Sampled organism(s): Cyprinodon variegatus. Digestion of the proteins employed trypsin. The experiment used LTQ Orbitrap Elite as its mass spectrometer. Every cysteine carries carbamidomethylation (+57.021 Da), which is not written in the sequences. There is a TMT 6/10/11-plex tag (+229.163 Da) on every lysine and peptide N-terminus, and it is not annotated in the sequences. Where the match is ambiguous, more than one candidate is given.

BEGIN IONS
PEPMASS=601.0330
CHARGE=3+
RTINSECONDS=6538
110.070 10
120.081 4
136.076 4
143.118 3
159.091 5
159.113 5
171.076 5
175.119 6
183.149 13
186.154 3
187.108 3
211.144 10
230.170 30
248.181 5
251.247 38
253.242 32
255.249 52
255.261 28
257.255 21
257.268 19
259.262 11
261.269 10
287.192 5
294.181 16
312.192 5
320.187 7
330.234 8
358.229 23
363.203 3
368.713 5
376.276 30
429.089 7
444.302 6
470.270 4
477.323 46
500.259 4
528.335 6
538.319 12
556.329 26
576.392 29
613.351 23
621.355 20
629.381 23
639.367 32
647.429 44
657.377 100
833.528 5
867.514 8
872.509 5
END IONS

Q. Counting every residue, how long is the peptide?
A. A total of 14 residues.

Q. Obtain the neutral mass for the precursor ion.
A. A neutral mass of 1800.077 Da follows from (m/z − 1.00728) × 3.

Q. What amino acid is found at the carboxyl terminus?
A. Lysine (K)

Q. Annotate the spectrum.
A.
* 657.377 = b5
* 477.323 = y2
* 647.429 = y4
* 639.367 = b5-H2O
* 230.170 = tag ion
* 376.276 = y1
* 576.392 = y3
* 556.329 = b4
* 358.229 = b2
* 629.381 = a5
* 294.181 = int TPL-H2O
* 183.149 = int PL-CO
* 538.319 = b4-H2O
* 211.144 = int PL
* 330.234 = a2
* 867.514 = b7
* 528.335 = a4
* 287.192 = b1
* 833.528 = y6
* 312.192 = int TPL
* 159.113 = int SV-CO
* 187.108 = int SV

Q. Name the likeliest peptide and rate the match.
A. GAPTTPLTSVAVTK
Posterior probability: 0.99
Other contenders: none

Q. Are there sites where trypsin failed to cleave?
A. None were missed.

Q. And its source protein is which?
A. Alpha-aminoadipic semialdehyde dehydrogenase (A0A3Q2CLA6), residues 222 to 235.